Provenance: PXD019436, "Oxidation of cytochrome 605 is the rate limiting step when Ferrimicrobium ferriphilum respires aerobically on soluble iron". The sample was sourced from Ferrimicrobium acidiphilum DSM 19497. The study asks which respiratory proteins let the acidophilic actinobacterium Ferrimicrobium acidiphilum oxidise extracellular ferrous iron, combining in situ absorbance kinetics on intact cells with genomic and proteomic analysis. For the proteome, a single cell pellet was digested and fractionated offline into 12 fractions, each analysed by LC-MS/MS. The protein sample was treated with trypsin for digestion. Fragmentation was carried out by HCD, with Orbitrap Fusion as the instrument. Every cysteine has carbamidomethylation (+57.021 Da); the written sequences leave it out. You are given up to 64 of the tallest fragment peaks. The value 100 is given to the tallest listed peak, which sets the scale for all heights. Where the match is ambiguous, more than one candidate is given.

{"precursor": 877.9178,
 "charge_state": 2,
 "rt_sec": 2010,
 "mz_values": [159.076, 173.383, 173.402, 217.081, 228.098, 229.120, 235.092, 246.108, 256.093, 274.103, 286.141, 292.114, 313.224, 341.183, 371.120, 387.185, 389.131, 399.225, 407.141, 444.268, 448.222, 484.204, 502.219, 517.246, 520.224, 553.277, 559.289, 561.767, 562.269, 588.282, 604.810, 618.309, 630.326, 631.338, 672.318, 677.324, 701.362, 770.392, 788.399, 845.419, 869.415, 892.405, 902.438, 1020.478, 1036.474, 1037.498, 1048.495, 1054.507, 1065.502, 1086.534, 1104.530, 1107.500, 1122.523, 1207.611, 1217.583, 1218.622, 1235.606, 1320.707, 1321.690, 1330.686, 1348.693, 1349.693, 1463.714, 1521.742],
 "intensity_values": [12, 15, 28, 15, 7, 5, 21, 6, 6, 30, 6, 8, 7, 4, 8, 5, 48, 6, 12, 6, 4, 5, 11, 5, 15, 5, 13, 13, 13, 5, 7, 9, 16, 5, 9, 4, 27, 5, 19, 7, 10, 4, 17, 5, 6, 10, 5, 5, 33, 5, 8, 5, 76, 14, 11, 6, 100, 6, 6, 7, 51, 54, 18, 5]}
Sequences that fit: {"KAIMDAASGGYGLIDGTD": 0.99}
Modified residues: none | Chemical formula: C74H119N19O28S | Intensity explained: 78% | Order not shown by the fragments: K1-I3, T17-D18
Explained peaks:
- y2, 235.092
- y3, 292.114
- y4, 407.141
- y5, 520.224
- b3, 313.224
- b4, 444.268
- b5, 559.289
- b6, 630.326
- b7, 701.362
- b8, 788.399
- b9, 845.419
- b10, 902.438
- b11, 1065.502
- b12, 1122.523
- b12++, 561.767
- b13, 1235.606
- b13++, 618.309
- b14, 1348.693
- b15, 1463.714
- y2-H2O, 217.081
- y3-H2O, 274.103
- y4-H2O, 389.131
- y5-H2O, 502.219
- y7-H2O, 672.318
- y9-H2O, 892.405
- y12-H2O, 1107.500
- b8-H2O, 770.392
- b14-H2O, 1330.686
- a13, 1207.611
- internal-AS, 159.076
- internal-ID, 229.120
- internal-IDG, 286.141
- internal-IDGT, 387.185
- internal-GLID, 399.225
- b12++ isotope, 562.269
- b14 isotope, 1349.693